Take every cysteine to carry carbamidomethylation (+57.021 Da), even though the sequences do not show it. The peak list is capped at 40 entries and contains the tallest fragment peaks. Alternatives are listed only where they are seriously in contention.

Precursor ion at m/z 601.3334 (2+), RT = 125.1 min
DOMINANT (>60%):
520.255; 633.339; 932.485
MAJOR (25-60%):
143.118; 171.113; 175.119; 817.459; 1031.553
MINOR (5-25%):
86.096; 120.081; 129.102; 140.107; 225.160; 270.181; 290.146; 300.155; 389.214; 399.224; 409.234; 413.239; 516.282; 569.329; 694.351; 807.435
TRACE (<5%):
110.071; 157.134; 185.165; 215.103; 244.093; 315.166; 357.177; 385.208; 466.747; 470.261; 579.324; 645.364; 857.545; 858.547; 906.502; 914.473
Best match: GLVDK[+56.0262]IMVDR, probability 0.90
Modifications: propionylation on K5
Calculated mass: 1200.6536 Da
Precursor error: -1.2 ppm
Bond coverage: 8 of 9
Protein: Plectin (PLEC, Q15149)
Protein positions: 4476-4485
Species: Homo sapiens
Neutral mass: 1200.652 Da
Fragment matches:
m/z 86.096: imm(L/I)
m/z 143.118: a2
m/z 171.113: b2
m/z 175.119: y1
m/z 215.103: int. VD
m/z 270.181: b3
m/z 290.146: y2
m/z 300.155: int. DK[+56.0262]
m/z 385.208: b4
m/z 389.214: y3
m/z 399.224: int. VDK[+56.0262]
m/z 409.234: y6 2+
m/z 413.239: int. DK[+56.0262]I
m/z 466.747: y7 2+
m/z 516.282: y8 2+
m/z 520.255: y4
m/z 569.329: b5
m/z 633.339: y5
m/z 817.459: y6
m/z 914.473: y7-H2O
m/z 932.485: y7
m/z 1031.553: y8

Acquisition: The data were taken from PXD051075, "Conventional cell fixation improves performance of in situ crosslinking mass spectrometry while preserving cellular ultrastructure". The study covers Escherichia coli and Homo sapiens. Live, formaldehyde-fixed or fixed+permeabilized A549 cells labeled with 1 mM NHS ester for 30 min, Tris-quenched, formaldehyde reversed by boiling, SP3 cleanup, trypsin digest, C18 ZipTip; nanoLC C18 50 cm, Orbitrap Eclipse DDA stepped HCD. The proteins had been digested by trypsin. Peptides were fragmented with HCD and the spectra were recorded on Orbitrap Eclipse.